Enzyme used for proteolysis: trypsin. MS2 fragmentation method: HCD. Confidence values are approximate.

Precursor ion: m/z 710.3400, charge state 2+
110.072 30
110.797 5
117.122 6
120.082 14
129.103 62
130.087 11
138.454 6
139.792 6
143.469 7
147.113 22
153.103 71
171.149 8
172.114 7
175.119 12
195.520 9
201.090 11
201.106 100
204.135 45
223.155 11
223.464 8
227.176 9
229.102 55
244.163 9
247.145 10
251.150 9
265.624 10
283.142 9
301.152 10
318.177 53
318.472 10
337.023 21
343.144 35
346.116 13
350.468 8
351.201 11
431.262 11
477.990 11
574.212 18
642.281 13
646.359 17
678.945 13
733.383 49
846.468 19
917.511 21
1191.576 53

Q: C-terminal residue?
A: K, lysine.

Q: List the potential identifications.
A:
  PMNC(cam)ALSSQLNGK [0.99]

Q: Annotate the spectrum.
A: 129.103 is y1-H2O, 130.087 is y1-NH3, 147.113 is y1, 201.106 is a2, 204.135 is y2, 229.102 is b2, 301.152 is y3-NH3, 318.177 is y3, 343.144 is b3, 346.116 is int. NC(cam)A, 431.262 is y4, 574.212 is b5, 646.359 is y6, 733.383 is y7, 846.468 is y8, 917.511 is y9, 1191.576 is y11

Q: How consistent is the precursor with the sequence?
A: The theoretical m/z is 710.3396, which gives an error of +0.6 ppm.

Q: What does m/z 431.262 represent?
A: The ion y4 accounts for m/z 431.262: the last 4 residues (LNGK), charge 1+.

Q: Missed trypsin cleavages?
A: None.

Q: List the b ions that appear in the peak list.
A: b2, b3 and b5.